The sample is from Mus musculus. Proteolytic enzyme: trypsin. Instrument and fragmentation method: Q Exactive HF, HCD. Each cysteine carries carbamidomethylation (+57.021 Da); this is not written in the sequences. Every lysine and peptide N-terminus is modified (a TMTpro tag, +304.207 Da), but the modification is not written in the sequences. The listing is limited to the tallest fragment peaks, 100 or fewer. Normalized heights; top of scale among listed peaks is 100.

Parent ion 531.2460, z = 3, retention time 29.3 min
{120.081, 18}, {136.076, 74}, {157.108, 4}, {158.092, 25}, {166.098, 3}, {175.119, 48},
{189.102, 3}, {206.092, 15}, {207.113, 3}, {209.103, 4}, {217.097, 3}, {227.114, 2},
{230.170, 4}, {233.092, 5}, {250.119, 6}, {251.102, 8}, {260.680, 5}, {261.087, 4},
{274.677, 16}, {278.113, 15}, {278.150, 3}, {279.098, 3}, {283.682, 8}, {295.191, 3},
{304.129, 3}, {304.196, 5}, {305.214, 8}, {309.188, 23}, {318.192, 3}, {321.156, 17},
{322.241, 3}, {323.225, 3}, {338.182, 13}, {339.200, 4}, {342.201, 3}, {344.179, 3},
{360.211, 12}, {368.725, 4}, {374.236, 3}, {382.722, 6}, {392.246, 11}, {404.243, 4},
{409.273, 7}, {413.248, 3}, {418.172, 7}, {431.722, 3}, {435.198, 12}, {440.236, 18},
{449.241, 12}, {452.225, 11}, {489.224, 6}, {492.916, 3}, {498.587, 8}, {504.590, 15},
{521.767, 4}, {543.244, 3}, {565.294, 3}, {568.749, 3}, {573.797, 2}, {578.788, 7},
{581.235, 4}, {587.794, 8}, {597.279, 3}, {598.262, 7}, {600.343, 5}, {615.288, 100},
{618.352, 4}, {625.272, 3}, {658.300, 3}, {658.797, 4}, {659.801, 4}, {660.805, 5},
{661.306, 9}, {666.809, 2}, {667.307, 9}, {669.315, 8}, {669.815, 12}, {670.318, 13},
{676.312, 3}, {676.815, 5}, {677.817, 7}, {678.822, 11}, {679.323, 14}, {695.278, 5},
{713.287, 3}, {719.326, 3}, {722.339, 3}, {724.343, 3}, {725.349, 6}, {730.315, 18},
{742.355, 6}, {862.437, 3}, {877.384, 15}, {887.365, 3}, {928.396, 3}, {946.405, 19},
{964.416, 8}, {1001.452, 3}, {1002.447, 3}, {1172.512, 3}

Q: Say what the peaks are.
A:
120.081 immonium F
136.076 immonium Y
157.108 y1-H2O
158.092 y1-NH3
175.119 y1
250.119 int. YN-CO
251.102 int. DY-CO
274.677 b2^2
278.113 int. YN
279.098 int. DY
305.214 cleaved tag
309.188 b3-H3PO4^2
321.156 y2-NH3
338.182 y2
382.722 b4-H3PO4^2
392.246 b1
435.198 y3-NH3
440.236 b5-H3PO4^2
452.225 y3
489.224 b5^2
498.587 prec-H3PO4^3
521.767 b6-H3PO4^2
578.788 b7-H3PO4^2
597.279 y4-H2O
598.262 y4-NH3
615.288 y4
713.287 y5-NH3
730.315 y5
877.384 y6
946.405 y7-H3PO4

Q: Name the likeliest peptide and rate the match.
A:
1. SRS[+79.9663]FDYNYR	0.95

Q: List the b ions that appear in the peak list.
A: b1, b2 and b5.

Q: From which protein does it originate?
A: Serine/arginine-rich splicing factor 10 (Srsf10, Q9R0U0), residues 131 to 139.

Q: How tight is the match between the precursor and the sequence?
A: With a calculated m/z of 531.2457, the error comes to +0.6 ppm.

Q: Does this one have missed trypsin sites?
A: 1 (after R2).